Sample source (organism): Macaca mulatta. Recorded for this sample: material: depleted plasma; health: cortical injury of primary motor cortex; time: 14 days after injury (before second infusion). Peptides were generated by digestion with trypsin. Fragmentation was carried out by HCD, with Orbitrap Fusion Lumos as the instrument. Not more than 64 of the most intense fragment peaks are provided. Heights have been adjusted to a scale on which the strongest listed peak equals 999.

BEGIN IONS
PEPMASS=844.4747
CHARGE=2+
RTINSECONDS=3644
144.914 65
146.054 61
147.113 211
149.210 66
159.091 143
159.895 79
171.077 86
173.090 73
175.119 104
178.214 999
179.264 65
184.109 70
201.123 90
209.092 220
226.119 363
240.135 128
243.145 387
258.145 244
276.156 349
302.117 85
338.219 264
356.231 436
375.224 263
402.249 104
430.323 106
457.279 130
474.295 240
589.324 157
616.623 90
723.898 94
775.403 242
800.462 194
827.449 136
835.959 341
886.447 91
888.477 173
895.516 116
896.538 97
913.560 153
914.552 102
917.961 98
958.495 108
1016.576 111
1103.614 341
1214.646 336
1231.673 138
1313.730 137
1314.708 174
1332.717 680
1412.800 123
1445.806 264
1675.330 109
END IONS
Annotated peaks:
- y1, 147.113
- Imm-W, 159.091
- b2-NH3, 226.119
- b2, 243.145
- y2-H2O, 258.145
- y2, 276.156
- WD internal, 302.117
- b3-H2O, 338.219
- b3, 356.231
- y3, 375.224
- b4, 457.279
- y4, 474.295
- y5, 589.324
- y6, 775.403
- b7, 800.462
- parent-NH3 2+, 835.959
- y7, 888.477
- b8, 913.560
- y8, 1016.576
- y9, 1103.614
- b10, 1214.646
- y10, 1231.673
- b11, 1313.730
- y11-H2O, 1314.708
- y11, 1332.717
- b12, 1412.800
- y12, 1445.806
Possible sequences: {"NKLTQSKIWDVVEK": "very strong"}
Modifications: none; Error: +2.6 ppm; Share of listed intensity explained: 67%; Bonds covered: 12 of 13